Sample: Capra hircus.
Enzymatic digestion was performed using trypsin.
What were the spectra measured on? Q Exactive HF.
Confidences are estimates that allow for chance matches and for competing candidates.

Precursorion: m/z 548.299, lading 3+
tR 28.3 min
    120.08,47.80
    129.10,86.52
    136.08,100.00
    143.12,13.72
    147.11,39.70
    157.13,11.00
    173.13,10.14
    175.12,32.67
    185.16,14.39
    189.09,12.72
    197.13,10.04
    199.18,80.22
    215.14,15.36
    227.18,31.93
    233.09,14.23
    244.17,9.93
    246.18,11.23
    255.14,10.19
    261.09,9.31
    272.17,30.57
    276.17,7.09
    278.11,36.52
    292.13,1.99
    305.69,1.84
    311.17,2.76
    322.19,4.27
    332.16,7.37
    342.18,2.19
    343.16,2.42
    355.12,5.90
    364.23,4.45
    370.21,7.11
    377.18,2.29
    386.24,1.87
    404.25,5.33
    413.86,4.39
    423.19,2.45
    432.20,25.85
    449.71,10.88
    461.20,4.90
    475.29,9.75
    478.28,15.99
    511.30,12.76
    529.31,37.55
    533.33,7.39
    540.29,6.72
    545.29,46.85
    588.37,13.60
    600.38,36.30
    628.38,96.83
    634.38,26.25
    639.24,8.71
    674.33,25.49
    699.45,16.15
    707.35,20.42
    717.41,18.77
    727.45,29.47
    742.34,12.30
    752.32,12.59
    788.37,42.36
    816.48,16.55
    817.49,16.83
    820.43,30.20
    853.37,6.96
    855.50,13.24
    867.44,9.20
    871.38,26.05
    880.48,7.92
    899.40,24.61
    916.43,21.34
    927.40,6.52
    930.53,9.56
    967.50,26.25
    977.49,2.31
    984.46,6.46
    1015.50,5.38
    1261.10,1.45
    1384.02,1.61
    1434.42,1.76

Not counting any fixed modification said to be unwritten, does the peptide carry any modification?
Yes, report carbamidomethylation on C12.

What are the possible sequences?
#1 RVVSSVVQNELC(+57.02)PR - 0.90

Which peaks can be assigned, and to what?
{"y1": 175.12, "y2": 272.17, "y3": 432.20, "y4": 545.29, "y5": 674.33, "y6": 788.37, "y7": 916.43, "y8": 1015.50, "b5": 529.31, "b6": 628.38, "b7": 727.45, "b7^2+": 364.23, "b8": 855.50, "y2-17": 255.14, "y7-17": 899.40, "y7-18^2+": 449.71, "b2-17^2+": 120.08, "b5-18": 511.30, "b6-18^2+": 305.69, "a6": 600.38, "a7": 699.45, "int VQN": 342.18}

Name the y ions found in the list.
y1, y2, y3, y4, y5, y6, y7 and y8.